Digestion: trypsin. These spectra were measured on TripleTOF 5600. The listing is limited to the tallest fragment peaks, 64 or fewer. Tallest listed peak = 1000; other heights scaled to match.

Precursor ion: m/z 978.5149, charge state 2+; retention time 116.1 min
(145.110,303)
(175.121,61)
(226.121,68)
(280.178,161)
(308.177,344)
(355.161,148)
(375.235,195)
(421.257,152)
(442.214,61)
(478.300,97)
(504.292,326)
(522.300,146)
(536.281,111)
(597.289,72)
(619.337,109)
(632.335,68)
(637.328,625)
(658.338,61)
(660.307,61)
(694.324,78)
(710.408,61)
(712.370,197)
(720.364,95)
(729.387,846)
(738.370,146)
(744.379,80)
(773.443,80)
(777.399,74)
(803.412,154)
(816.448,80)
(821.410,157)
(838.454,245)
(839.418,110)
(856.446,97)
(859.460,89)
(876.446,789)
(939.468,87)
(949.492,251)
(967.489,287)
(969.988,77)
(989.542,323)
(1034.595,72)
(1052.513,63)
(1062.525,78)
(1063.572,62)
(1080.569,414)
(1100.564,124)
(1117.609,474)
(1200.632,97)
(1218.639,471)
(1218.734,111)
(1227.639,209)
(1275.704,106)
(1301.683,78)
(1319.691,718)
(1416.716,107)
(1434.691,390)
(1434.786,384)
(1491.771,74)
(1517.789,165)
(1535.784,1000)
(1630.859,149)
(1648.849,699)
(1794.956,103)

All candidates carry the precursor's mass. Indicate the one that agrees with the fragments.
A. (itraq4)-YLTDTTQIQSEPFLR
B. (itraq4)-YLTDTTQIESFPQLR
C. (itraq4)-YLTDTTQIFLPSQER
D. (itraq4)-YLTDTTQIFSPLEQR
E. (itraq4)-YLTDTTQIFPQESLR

Final answer: E, (itraq4)-YLTDTTQIFPQESLR. In terms of matched b and y ions, the counts are 16 for A, 16 for B, 18 for C, 18 for D and 20 for E.

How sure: very strong, 99%
Identified fragments: cleaved tag at 145.110 | y1 at 175.121 | a1 at 280.178 | b1 at 308.177 | PQE internal at 355.161 | y3 at 375.235 | b2 at 421.257 | b3-H2O at 504.292 | b3 at 522.300 | y5 at 632.335 | b4 at 637.328 | y6-NH3 at 712.370 | b5-H2O at 720.364 | y6 at 729.387 | b5 at 738.370 | b6-H2O at 821.410 | b6 at 839.418 | y7 at 876.446 | b7-H2O at 949.492 | b7 at 967.489 | precursor-NH3²⁺ at 969.988 | y8 at 989.542 | b8 at 1080.569 | y9-NH3 at 1100.564 | y9 at 1117.609 | y10-H2O at 1200.632 | y10 at 1218.639 | b9 at 1227.639 | y11-H2O at 1301.683 | y11 at 1319.691 | y12-H2O at 1416.716 | y13-H2O at 1517.789 | y13 at 1535.784 | y14-H2O at 1630.859 | y14 at 1648.849